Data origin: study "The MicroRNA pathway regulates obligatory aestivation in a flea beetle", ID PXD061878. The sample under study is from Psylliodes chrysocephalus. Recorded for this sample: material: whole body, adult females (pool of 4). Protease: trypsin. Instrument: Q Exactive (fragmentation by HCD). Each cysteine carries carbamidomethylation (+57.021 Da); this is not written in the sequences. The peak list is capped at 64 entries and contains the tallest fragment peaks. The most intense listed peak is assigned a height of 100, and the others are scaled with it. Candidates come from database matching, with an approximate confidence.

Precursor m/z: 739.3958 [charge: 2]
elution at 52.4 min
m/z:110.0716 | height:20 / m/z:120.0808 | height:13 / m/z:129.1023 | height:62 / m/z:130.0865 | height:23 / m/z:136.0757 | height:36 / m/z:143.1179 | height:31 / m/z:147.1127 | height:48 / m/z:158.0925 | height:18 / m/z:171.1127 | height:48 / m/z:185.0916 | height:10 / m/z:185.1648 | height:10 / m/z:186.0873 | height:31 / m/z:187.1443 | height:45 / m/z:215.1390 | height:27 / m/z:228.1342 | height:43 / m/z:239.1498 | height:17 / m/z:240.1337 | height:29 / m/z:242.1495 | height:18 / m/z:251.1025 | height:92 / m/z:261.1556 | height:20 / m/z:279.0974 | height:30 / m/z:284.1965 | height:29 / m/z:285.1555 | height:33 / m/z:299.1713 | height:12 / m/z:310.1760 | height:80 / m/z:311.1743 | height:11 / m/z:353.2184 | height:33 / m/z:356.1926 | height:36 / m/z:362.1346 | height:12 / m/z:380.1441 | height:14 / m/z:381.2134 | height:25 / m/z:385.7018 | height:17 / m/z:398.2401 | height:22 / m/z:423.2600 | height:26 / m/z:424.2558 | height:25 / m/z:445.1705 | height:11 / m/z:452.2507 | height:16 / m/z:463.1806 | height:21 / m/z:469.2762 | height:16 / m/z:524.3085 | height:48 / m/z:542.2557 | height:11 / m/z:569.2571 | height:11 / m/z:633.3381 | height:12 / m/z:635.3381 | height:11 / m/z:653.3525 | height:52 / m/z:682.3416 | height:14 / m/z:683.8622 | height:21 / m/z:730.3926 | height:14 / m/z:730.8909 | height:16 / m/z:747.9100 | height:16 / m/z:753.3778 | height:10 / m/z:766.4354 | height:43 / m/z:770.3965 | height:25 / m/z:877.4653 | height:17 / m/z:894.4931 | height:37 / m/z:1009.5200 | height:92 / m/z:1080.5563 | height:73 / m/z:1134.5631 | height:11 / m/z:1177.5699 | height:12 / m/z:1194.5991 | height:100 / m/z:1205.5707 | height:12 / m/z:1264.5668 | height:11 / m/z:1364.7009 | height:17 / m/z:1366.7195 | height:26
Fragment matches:
147.11: y1 +K
310.18: y2 +Y
423.26: y3 +I
524.31: y4 +T
653.35: y5 +E
766.44: y6 +I
894.49: y7 +Q
1009.52: y8 +D
1080.56: y9 +A
1194.60: y10 +N
1364.70: y12 +GI
171.11: b2 +LG
284.20: b3 +I
398.24: b4 +N
469.28: b5 +A
129.10: y1-H2O
130.09: y1-NH3
635.34: y5-H2O
877.47: y7-NH3
1177.57: y10-NH3
381.21: b4-NH3
452.25: b5-NH3
143.12: a2
730.39: prec-H2O^2
730.89: prec-NH3^2
158.09: NA-CO internal
186.09: NA internal
187.14: TI-CO internal
215.14: TI internal
228.13: IN internal
242.15: QI internal
285.16: GIN internal
299.17: INA internal
356.19: GINA internal
136.08: immonium Y
Candidate: LGINADQIETIYK (very high)
PTMs: none
Explained intensity: 69%
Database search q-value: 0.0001
Protein match: Large ribosomal subunit protein uL18 (PSYICH_LOCUS7835, A0A9P0G8F7)
Protein's organism: Psylliodes chrysocephalus
Observed mass: 1476.777 Da
Residues the ladder does not order: none